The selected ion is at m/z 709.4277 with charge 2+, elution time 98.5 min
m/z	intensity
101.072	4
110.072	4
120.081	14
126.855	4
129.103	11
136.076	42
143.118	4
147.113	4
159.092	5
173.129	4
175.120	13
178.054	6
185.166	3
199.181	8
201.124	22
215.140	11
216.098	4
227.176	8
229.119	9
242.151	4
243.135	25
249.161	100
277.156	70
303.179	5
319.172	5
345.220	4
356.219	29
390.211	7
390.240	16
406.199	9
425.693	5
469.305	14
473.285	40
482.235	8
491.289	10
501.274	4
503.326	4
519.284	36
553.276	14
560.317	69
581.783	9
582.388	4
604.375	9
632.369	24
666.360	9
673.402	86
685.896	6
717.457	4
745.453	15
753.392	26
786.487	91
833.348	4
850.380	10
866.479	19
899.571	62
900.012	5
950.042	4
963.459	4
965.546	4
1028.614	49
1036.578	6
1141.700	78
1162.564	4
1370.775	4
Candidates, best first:
* YILELLISGLQR - confident, 99%
Mods: none
Chemical formula: C66H112N16O18
Theoretical neutral mass: 1416.8341 Da
Precursor mass error: +4.8 ppm
Explained intensity: 80%
Residues the ladder does not order: Y1-I2, G9-L10
Ions assigned:
249.161 a2
786.487 y7
673.402 y6
1141.700 y10
277.156 b2
560.317 y5
899.571 y8
1028.614 y9
136.076 immonium Y
473.285 y4
519.284 b4
356.219 int(ILE)
243.135 int(LE)
632.369 b5
201.124 int(IS)
390.240 b3
745.453 b6
469.305 int(ILEL)
175.120 y1
215.140 int(LE-CO)
491.289 a4
604.375 a5
199.181 int(IL-CO)
227.176 int(IL)
303.179 y2
173.129 int(IS-CO)
101.072 immonium Q
242.151 int(LQ)
501.274 b4-H2O
717.457 a6

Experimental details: Recorded for this sample: organism: Montipora capitata; material: skeletal matrix; treatment: non-bleached. Proteolysis was carried out with trypsin. Mass spectrometer Q Exactive, fragmentation HCD.